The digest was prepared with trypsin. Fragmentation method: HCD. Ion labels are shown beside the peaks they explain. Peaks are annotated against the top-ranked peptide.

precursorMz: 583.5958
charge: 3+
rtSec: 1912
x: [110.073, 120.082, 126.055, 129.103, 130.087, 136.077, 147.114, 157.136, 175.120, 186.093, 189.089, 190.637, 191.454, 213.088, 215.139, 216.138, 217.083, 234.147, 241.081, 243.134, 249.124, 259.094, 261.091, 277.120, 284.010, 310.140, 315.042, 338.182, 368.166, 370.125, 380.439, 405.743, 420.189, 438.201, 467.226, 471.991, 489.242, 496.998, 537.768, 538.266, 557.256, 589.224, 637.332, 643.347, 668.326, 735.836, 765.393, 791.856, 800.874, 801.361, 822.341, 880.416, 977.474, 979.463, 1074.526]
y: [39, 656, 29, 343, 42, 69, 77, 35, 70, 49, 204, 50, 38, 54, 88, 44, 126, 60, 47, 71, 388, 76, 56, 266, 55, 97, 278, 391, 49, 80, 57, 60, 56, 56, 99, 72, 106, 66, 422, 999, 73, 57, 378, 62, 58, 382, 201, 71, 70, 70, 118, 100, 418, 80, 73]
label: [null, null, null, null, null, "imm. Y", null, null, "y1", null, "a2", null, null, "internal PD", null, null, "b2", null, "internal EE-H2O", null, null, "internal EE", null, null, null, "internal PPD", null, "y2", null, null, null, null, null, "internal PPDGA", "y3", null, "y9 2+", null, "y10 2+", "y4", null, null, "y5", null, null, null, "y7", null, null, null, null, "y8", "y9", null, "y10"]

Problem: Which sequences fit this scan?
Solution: SEEEEAPPDGAVAEYR - firm

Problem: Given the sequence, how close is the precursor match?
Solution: The calculated m/z equals 583.5918; accordingly, the error equals +6.8 ppm.

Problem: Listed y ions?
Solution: y1, y2, y3, y4, y5, y7, y8, y9 and y10.

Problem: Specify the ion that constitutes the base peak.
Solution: m/z 538.266 = y4; the last 4 residues (AEYR), charge 1+.